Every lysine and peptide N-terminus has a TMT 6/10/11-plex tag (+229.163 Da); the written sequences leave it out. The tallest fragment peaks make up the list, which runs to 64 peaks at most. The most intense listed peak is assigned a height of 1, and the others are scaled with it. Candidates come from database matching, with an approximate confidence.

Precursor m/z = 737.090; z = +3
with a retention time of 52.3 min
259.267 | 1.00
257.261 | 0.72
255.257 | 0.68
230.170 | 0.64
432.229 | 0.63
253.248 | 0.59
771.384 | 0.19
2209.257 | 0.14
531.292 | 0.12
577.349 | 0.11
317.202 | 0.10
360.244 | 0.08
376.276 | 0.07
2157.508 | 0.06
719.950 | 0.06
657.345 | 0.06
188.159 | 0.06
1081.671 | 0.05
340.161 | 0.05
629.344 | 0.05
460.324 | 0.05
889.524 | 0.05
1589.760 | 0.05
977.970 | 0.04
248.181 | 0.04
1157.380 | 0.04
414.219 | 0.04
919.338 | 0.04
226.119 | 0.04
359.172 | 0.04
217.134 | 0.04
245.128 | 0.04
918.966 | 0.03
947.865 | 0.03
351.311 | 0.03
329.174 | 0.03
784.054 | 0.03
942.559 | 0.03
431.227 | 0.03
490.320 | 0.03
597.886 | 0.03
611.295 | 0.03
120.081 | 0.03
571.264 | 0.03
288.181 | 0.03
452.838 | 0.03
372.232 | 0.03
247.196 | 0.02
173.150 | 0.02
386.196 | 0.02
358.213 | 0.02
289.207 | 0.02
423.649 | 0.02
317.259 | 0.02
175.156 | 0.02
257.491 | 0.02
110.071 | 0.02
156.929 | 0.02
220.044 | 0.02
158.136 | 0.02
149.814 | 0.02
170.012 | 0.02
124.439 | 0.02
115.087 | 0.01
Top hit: SDPQNPFIFKSNK
Match confidence: 0.99
PTMs: only the fixed ones
Monoisotopic mass: 2208.2511 Da
Bond coverage: 9 of 12
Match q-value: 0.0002
Precursor neutral mass: 2208.248 Da
Assigned peaks: 230.170 = intact tag | 432.229 = b2 | 771.384 = b5 | 2209.257 = precursor | 577.349 = y3 | 317.202 = b1 | 376.276 = y1 | 719.950 = y8^2+ | 657.345 = b4 | 1081.671 = y5 | 340.161 = int. PQN | 629.344 = a4 | 889.524 = y11^2+ | 414.219 = b2-H2O | 359.172 = int. NPF | 490.320 = y2 | 597.886 = y6^2+ | 120.081 = F immonium | 358.213 = int. PFI | 289.207 = a1

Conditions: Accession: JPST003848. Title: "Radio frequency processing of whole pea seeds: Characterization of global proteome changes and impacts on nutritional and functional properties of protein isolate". Sample from Lathyrus oleraceus subsp. oleraceus. Recorded for this sample: material: seed protein isolate. The digestion used trypsin. The instrument used was Q Exactive.